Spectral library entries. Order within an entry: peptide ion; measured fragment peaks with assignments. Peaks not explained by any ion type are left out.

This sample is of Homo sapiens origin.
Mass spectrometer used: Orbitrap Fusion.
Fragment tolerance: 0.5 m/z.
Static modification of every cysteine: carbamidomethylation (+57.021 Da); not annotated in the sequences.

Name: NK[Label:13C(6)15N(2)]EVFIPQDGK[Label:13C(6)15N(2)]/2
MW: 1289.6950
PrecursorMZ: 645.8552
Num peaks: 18
120.00 9 F immonium
137.10 52 y1-H2O
155.01 13 y1
212.13 26 y2
233.17 8 b2-H2O
234.15 22 b2-NH3
251.10 16 b2
327.16 18 y3
352.14 13 a3
362.21 11 b3-H2O
380.19 16 b3
534.29 10 y5-H2O
552.24 100 y5
553.20 26 y5 M+1
665.35 10 y6
812.40 12 y7
911.46 12 y8
1040.44 8 y9
Reliability: 99%

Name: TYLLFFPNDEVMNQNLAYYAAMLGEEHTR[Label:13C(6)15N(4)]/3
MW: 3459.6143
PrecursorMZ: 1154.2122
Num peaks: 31
185.16 18 y1
237.09 55 a2
264.99 100 b2
286.13 17 y2
378.12 89 b3
379.13 26 b3 M+1
423.19 18 y3
473.26 16 b4-H2O
491.28 26 b4
552.28 18 y4
610.36 21 a5
620.34 21 b5-H2O
638.27 19 b5
738.31 56 y6
739.36 20 y6 M+1
851.37 39 y7
852.34 15 y7 M+1
982.46 40 y8
983.40 21 y8 M+1
1053.52 62 y9
1054.48 24 y9 M+1
1124.56 49 y10
1125.46 27 y10 M+1
1287.56 64 y11
1288.57 34 y11 M+1
1338.80 63 y23^2
1450.61 47 y12
1451.59 43 y12 M+1
1486.07 19 y25^2
1521.64 51 y13
1522.63 27 y13 M+1
Reliability: 99%